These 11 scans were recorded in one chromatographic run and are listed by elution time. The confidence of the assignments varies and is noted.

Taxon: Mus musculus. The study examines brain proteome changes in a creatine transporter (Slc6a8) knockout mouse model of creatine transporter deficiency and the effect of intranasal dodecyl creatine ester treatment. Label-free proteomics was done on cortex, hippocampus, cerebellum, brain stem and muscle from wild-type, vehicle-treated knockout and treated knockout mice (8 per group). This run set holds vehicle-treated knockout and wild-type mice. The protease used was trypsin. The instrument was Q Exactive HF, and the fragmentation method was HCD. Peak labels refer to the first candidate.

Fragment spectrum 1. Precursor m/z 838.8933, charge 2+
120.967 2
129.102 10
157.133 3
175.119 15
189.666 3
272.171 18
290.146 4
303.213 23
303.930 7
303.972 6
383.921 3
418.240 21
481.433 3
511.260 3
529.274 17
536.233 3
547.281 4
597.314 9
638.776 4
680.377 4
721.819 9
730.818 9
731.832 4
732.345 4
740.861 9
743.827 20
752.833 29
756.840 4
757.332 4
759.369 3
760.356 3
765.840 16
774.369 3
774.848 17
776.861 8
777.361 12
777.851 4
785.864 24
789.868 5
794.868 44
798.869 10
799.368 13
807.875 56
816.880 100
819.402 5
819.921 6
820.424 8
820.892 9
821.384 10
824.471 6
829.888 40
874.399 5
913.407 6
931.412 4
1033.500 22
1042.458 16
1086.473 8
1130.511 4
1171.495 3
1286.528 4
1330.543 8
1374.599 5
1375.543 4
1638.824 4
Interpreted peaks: y2 +RK 303.213, y4 +DE 547.281, b6 799.368, b9 +TTE 1130.511, b12++ +DER 765.840, y1-H2O 129.102, y4-H2O 529.274, b12-H2O++ 756.840, b12-NH3++ 757.332, p-H2O++ 829.888
Top candidate: NYIRTETTEDERK and a sodium ion in place of a proton (+21.982 Da), position not fixed by the fragments (very low)

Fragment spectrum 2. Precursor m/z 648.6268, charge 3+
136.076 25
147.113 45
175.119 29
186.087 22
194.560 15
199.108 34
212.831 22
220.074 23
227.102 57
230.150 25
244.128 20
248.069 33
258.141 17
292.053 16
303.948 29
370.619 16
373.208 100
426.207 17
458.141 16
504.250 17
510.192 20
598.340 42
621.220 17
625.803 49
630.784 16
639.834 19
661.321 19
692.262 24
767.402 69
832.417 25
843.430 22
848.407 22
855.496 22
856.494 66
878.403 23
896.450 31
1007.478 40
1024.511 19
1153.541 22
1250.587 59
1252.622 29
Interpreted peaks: y1 +K 147.113, y3 +PE 373.208, y7 767.402, y8 +E 896.450, y9 +Q 1024.511, y10 +E 1153.541, y11 +P 1250.587, y11++ 625.803, y12++ +A 661.321, b2 +C[Carbamidomethyl]S 248.069, b6 621.220, b7 +A 692.262, y2-H2O 258.141, y9-NH3 1007.478, y9-NH3++ 504.250, a2 220.074, internal GQ 186.087, internal PE-CO 199.108, internal PE 227.102
Top candidate: C[Carbamidomethyl]STSGQAPEQEGSLHPEK picked at isotope +2 (very high)
Molecular formula: C78H124N24O32S | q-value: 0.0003 | Stretches of unproven order: C1-S2, T3-Q6, G12-H15, P16-E17

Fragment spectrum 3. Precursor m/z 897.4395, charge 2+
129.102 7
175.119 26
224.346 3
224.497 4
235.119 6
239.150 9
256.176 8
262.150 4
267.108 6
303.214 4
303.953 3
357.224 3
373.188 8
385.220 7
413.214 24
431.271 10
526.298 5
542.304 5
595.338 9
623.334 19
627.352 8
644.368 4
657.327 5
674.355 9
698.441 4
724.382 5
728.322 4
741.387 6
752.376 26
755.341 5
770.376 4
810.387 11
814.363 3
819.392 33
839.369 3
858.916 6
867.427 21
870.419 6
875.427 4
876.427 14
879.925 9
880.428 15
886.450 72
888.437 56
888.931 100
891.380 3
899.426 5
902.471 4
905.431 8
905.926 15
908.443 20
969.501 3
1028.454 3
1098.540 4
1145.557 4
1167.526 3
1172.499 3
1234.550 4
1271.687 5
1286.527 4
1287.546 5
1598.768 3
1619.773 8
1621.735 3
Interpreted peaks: y1 +R 175.119, y2 +K 303.214, y3 +Q 431.271, y5 +NE 674.355, y7 +VE 902.471, y9 +NE[Cation:Na] 1167.526, b2 +VR 256.176, b3 +E 385.220, b5 +LE 627.352, b6 +N 741.387, b10 1234.550, b13 +EQK 1619.773, b13++ 810.387, y4-H2O 542.304, y5-NH3 657.327, b2-NH3 239.150, a3 357.224, p-H2O++ 888.437, p-NH3++ 888.931
Top candidate: VRELENEVENEQKR with a sodium ion in place of a proton (+21.982 Da) (unlocalised) (high)

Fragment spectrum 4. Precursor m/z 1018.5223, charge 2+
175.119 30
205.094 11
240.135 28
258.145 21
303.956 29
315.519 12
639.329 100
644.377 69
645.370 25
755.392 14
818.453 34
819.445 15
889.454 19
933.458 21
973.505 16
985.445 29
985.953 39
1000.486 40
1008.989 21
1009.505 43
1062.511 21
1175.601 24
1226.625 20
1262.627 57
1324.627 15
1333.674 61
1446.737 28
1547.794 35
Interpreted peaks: y1 +R 175.119, y7 818.453, y8 +D 933.458, y9 +E 1062.511, y10 +L 1175.601, y11 +S 1262.627, y12 +A 1333.674, y14 +TL 1547.794, y16++ +TE 889.454, b2 +EK 258.145, b9 973.505, b13 1446.737, b2-H2O 240.135, b7-H2O 755.392, p-NH3++ 1009.505
Top candidate: EKTETLASLEDTKQTNAR picked at isotope +1 (very high)
Molecular formula: C83H143N25O34 | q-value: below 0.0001 | Stretches of unproven order: E1-K2, T3-E4, T5-L6, T12-K13, Q14-A17

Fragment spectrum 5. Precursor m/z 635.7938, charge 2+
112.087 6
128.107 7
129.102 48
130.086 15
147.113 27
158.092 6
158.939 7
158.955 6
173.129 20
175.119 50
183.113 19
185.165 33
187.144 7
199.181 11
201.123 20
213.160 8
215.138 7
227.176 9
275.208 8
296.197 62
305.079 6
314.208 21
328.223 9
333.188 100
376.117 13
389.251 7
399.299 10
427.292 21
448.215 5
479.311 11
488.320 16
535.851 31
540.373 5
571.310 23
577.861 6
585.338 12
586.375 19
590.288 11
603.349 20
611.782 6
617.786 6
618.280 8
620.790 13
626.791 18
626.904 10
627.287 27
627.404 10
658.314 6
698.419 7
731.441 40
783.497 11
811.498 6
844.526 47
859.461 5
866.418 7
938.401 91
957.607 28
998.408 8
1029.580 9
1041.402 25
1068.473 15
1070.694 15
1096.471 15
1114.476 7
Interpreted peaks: no ion series assigned
Top candidate: no reliable match

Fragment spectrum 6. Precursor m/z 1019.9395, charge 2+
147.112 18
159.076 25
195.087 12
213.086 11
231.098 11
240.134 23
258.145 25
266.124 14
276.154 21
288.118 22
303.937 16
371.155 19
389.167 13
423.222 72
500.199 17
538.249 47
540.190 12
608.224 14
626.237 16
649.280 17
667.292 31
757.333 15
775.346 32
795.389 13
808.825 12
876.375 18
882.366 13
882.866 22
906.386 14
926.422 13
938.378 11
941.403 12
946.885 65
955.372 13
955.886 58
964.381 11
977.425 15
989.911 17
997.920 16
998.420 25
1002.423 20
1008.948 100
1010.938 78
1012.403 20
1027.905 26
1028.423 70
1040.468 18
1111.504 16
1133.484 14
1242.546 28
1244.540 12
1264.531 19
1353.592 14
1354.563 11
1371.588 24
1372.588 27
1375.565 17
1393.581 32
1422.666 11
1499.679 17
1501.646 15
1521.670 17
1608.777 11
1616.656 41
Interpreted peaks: no ion series assigned
Top candidate: none found

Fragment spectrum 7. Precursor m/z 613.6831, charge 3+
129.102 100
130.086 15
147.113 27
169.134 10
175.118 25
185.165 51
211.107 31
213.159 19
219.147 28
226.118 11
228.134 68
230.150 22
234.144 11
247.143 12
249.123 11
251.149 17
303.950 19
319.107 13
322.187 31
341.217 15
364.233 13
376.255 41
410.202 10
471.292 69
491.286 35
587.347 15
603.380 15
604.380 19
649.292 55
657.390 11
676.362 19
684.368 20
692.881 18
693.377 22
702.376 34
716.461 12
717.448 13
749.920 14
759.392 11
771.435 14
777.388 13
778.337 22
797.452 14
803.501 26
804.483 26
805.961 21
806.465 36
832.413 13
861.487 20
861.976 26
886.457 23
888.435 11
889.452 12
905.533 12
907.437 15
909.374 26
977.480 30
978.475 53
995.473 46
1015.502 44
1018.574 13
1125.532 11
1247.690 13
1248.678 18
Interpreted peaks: y1 +K 147.113, y3 +TK 376.255, y4 +N[Deamidated] 491.286, y6 +LI 717.448, y7 +S 804.483, y8 +T 905.533, y11 +TQN 1248.678, y12++ +H 693.377, y13++ +L 749.920, y14++ +L 806.465, b2 +VQ 228.134, b3 +L 341.217, y1-H2O 129.102, y1-NH3 130.086, y5-NH3 587.347, y12-H2O++ 684.368, y14-H2O++ 797.452, y15-H2O++ 861.487, y15-NH3++ 861.976, b2-NH3 211.107, internal LLH 364.233
Top candidate: VQLLHTQNTSLIN[Deamidated]TKK (high)
Molecular formula: C80H139N23O26 | Error: +0.7 ppm | Stretches of unproven order: V1-Q2, T6-N8, T14-K15

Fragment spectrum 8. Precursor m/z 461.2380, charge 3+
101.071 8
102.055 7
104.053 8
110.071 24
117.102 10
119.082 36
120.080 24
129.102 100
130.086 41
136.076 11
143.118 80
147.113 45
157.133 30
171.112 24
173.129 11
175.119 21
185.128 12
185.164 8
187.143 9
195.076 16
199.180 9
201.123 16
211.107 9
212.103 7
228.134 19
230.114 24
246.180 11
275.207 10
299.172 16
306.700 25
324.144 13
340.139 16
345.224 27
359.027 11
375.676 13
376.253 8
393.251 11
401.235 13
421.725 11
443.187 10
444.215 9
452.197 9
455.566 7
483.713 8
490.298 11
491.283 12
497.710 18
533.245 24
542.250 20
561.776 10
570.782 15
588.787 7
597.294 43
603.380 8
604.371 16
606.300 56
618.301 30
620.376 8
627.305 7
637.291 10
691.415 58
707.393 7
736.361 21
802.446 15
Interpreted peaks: y1 +K 147.113, y2 +K 275.207, y5 +SEL 604.371, y10++ 570.782, y11++ +A 606.300, b2 +GL 171.112, b4 +AG 299.172, b12++ 618.301, y1-H2O 129.102, y1-NH3 130.086, y10-H2O++ 561.776, y11-H2O++ 597.294, a2 143.118, p-NH3+++ 455.566, internal AGV 228.134, E immonium 102.055
Top candidate: GLAGVENVSELKK and a calcium ion in place of two protons (+37.947 Da), position not fixed by the fragments (high)

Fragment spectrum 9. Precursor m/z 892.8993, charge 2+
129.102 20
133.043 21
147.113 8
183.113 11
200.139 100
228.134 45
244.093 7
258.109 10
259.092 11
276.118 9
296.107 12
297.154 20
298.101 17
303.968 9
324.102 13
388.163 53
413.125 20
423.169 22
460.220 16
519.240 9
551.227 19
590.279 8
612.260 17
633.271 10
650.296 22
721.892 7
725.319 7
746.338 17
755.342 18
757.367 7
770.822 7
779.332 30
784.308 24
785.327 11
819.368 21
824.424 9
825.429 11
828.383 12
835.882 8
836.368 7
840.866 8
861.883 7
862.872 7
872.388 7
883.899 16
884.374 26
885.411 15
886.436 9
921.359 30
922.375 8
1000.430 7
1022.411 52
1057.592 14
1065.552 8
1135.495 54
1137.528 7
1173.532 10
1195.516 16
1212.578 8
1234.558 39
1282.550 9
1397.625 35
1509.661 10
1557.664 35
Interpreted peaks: y2 +QE 276.118, y3 +D[Cation:Na] 413.125, y5 +AK 612.260, y7 +GD 784.308, y8 +H 921.359, y9 +T 1022.411, y10 +I 1135.495, y11 +V 1234.558, y12 +Y 1397.625, y13 +C[Carbamidomethyl] 1557.664, y13++ 779.332, y14++ +I 835.882, b2 +NI 228.134, b3 +C[Carbamidomethyl] 388.163, b4 +Y 551.227, b5 +V 650.296, b10 1173.532, b13 +AKD[Cation:Na] 1509.661, b13++ 755.342, b14++ +Q 819.368, y2-H2O 258.109, y2-NH3 259.092, y13-NH3++ 770.822, b5-NH3 633.271, b13-H2O++ 746.338, a2 200.139, p-H2O++ 883.899, p-NH3++ 884.374, internal GDA 244.093, internal C[Carbamidomethyl]Y-CO 296.107, internal C[Carbamidomethyl]Y 324.102, internal C[Carbamidomethyl]YV 423.169, C(cam) immonium 133.043
Top candidate: NIC[Carbamidomethyl]YVITHGDAKDQE with a sodium ion in place of a proton (+21.982 Da) (unlocalised) (high)

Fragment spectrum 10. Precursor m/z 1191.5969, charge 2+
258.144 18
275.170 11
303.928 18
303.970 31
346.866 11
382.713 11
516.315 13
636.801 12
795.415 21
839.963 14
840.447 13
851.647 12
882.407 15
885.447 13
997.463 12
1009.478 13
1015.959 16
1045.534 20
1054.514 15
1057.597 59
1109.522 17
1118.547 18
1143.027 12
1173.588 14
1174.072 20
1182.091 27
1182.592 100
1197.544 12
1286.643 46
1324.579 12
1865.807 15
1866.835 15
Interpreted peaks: y2 +QK 275.170, y4 +QL 516.315, y14++ 839.963, b10 1197.544, b16 1866.835, b18++ +QL 1054.514, b19++ +Q 1118.547, y2-NH3 258.144, b19-H2O++ 1109.522, p-H2O++ 1182.592
Top candidate: QTMQ[Deamidated]VDEHARPQTTLEQLQK (very low); or QTMQVDEHARPQTTLEQLQK picked at isotope +1 (very low); or Q[Deamidated]TMQVDEHARPQTTLEQLQK (very low); or QTMQVDEHARPQ[Deamidated]TTLEQLQK (very low)

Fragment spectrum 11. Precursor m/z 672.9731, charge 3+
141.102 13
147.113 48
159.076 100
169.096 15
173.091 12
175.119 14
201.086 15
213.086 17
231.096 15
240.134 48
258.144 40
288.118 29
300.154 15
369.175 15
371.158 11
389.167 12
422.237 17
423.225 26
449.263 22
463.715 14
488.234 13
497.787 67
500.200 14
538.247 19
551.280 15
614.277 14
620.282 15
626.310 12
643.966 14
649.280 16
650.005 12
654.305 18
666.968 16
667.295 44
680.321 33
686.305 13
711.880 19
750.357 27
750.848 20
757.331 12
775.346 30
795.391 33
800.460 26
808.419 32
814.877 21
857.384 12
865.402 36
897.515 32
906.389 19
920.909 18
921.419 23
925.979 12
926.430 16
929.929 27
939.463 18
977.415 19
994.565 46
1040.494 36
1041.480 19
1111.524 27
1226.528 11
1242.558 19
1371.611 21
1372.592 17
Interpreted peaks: y1 +K 147.113, y3 +FE 423.225, y4 +D 538.247, y5 +E 667.295, y6 +K 795.391, y7 +M 926.430, y7++ 463.715, y9 +AN 1111.524, y10 +M 1242.558, y11 +E 1371.611, y11++ 686.305, y12++ +K 750.357, y13++ +E 814.877, y14++ +T 865.402, y15++ +E 929.929, y15+++ 620.282, b2 +SA 159.076, b3 +E 288.118, b4 +T 389.167, b7 +EKE 775.346, b8 +M 906.389, b9 +A 977.415, y2-H2O 258.144, y5-H2O 649.280, y15-H2O++ 920.909, b4-H2O 371.158, b5-H2O 500.200, b7-H2O 757.331, p-H2O+++ 666.968, internal AE-CO 173.091, internal AE 201.086, internal ET-H2O 213.086, internal ET 231.096, internal ETEK 488.234, y15-H2O++ M+1 921.419
Top candidate: SAETEKEMANMKEDFEK (high)
Molecular formula: C83H133N21O33S2 | Error: +7.9 ppm | Stretches of unproven order: S1-A2, F15-E16